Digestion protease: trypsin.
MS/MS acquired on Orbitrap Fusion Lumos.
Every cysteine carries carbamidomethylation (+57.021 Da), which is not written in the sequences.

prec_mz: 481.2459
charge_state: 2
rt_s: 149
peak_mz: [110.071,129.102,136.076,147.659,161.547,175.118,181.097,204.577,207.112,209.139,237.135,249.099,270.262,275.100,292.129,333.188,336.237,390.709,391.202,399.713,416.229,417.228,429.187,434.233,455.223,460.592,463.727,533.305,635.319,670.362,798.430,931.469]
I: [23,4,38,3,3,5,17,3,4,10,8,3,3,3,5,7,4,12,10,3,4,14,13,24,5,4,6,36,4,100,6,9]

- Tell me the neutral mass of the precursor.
  960.477 Da, calculated as (m/z − 1.00728) × 2.

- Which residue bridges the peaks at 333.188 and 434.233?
  Gap of 101.045 observed, consistent with residue mass 101.048 for threonine (T).

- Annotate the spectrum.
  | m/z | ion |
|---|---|
| 175.118 | y1 +R |
| 333.188 | y3 +GT |
| 434.233 | y4 +T |
| 533.305 | y5 +V |
| 670.362 | y6 +H |
| 798.430 | y7 +Q |
| 399.713 | y7++ |
| 292.129 | b2 +YQ |
| 429.187 | b3 +H |
| 416.229 | y4-H2O |
| 390.709 | y7-H2O++ |
| 391.202 | y7-NH3++ |
| 275.100 | b2-NH3 |
| 209.139 | int. HV-CO |
| 237.135 | int. HV |
| 110.071 | immonium H |
| 136.076 | immonium Y |

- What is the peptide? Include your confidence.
  YQHVTGTR (confidence 0.99)

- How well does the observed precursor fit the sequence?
  m/z (calc) = 481.2461; error = -0.5 ppm.

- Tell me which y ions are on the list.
  y1, y3, y4, y5, y6 and y7.